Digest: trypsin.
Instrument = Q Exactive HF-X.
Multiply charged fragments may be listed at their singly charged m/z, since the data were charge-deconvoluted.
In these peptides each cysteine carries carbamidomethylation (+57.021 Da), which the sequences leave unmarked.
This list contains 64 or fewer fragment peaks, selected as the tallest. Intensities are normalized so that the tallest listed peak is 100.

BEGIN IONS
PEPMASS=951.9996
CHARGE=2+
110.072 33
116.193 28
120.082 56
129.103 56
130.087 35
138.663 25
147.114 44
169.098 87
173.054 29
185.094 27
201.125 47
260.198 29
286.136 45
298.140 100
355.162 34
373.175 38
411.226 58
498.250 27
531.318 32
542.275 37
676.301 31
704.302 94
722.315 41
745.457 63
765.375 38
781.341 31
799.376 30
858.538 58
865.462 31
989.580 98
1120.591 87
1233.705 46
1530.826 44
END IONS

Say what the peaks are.
int. PAE 298.140
y9 989.580
int. PA 169.098
y7 745.457
int. PAEL 411.226
y8 858.538
y1-H2O 129.103
int. LS 201.125
y11 1233.705
b3 286.136
y1 147.114
y14 1530.826
b8-H2O 765.375
b4 373.175
y1-NH3 130.087
b4-H2O 355.162
y5 531.318
b2 173.054
y2 260.198
int. SP 185.094

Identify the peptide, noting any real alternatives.
GDLSPAELMMLTIGDVIK [high, 99%]

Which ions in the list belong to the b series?
b2, b3 and b4.

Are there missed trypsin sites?
Zero.

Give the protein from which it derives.
Elongator complex protein 3 (Elp3, D4ACM1), residues 7 to 24; number of other genes with the same peptide: 1.